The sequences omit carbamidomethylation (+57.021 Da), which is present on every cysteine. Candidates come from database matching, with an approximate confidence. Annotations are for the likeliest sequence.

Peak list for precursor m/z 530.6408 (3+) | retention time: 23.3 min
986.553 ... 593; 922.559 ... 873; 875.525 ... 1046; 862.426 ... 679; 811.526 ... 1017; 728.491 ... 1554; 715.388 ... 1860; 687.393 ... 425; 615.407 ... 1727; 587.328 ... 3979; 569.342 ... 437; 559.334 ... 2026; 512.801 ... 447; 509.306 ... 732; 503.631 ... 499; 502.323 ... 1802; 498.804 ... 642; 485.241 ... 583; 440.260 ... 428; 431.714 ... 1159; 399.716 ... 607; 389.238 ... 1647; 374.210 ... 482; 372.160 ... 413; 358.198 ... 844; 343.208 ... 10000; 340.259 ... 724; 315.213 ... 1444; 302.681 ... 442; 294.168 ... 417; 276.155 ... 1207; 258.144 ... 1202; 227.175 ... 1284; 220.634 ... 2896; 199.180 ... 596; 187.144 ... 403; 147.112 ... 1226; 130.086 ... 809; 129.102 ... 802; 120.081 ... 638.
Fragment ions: 147.112: y1+, 276.155: y2+, 389.238: y3+, 502.323: y4+, 615.407: y5+, 728.491: y6+, 875.525: y7+, 343.208: b3+, 440.260: b4+, 220.634: b4++, 587.328: b5+, 294.168: b5++, 715.388: b6+, 358.198: b6++, 862.426: b7+, 431.714: b7++, 129.102: y1-H2O+, 130.086: y1-NH3+, 258.144: y2-H2O+, 811.526: y7-CH4SO+, 986.553: y8-NH3+, 315.213: a3+, 559.334: a5+, 687.393: a6+, 509.306: p-CH4SO+++, 199.180: internal LL-CO, 227.175: internal LL, 340.259: internal LLL, 374.210: internal M(ox)LL, 120.081: F immonium
Best candidate: RSVPFQM(ox)LLLLEK
Conf.: 99%
PTMs: oxidation on M7
Calculated monoisotopic mass: 1588.9011 Da
Share of listed intensity explained: 89%
Observed mass: 1588.901 Da

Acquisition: Species: Homo sapiens. The sample: strain: HEK293T; material: cells (immunoprecipitate gel band); extract: anti-FLAG immunoprecipitation. Digestion of the proteins employed trypsin. Spectra from Q Exactive HF, fragmentation method HCD.